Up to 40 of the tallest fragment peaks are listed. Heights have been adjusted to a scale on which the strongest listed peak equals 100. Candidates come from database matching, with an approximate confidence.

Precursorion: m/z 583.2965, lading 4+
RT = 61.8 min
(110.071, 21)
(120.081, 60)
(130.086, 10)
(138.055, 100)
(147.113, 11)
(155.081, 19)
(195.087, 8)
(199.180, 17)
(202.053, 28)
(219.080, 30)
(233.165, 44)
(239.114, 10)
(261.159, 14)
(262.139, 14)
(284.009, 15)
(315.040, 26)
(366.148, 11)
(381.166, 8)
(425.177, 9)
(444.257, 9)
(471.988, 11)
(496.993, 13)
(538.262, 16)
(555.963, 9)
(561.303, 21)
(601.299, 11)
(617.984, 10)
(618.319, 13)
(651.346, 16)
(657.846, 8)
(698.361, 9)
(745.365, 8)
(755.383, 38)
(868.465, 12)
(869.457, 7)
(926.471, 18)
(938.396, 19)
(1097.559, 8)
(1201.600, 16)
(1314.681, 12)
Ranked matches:
- AM(ox)FLADTHLLGEFLGHWLDK | 99%
Modified residues: oxidation on M2; Chemical formula: C109H160N26O29S; Theoretical neutral mass: 2329.1565 Da; Mass error: +0.2 ppm; Protein's organism: Homo sapiens; Stretches of unproven order: A1-M2, A5-D6, T7-L9, G11-F13, W17-L18
Labelled peaks: H immonium 110.071 | F immonium 120.081 | y1-NH3 130.086 | y1 147.113 | b2-CH4SO 155.081 | int(GH) 195.087 | b2 219.080 | int(FL-CO) 233.165 | int(TH) 239.114 | int(FL) 261.159 | y2 262.139 | b3 366.148 | int(GHW) 381.166 | int(ADTH) 425.177 | y14^3+ 555.963 | y4 561.303 | y10^2+ 601.299 | y16^3+ 617.984 | y16^3+ isotope 618.319 | y11^2+ 657.846 | y5 698.361 | y6 755.383 | y7 868.465 | y16^2+ 926.471 | y10 1201.600 | y11 1314.681

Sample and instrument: The material is from Homo sapiens. The protein sample was treated with trypsin for digestion. The method of fragmentation was HCD.